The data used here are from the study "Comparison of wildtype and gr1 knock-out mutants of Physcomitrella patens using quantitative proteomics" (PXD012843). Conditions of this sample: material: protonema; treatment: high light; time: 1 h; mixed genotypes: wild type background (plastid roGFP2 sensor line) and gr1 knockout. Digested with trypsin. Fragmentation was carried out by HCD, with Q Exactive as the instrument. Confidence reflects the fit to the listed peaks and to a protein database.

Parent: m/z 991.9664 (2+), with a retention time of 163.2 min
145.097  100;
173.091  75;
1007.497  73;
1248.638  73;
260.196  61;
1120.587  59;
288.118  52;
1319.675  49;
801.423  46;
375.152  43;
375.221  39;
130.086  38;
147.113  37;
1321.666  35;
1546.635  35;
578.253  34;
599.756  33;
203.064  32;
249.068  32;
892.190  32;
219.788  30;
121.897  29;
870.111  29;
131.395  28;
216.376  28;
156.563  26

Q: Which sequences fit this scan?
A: TADSDSSAQIQEFVEDLK 99%

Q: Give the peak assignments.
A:
130.09 y1-NH3
145.10 a2
147.11 y1
173.09 b2
203.06 DS internal
260.20 y2
288.12 b3
375.15 b4
375.22 y3
1007.50 y8
1120.59 y9
1248.64 y10
1319.68 y11

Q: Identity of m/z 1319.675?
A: It is y11 at m/z 1319.675: the last 11 residues (AQIQEFVEDLK), charge 1+.

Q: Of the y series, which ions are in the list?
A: y1, y2, y3, y8, y9, y10 and y11.

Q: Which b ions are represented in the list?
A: b2, b3 and b4.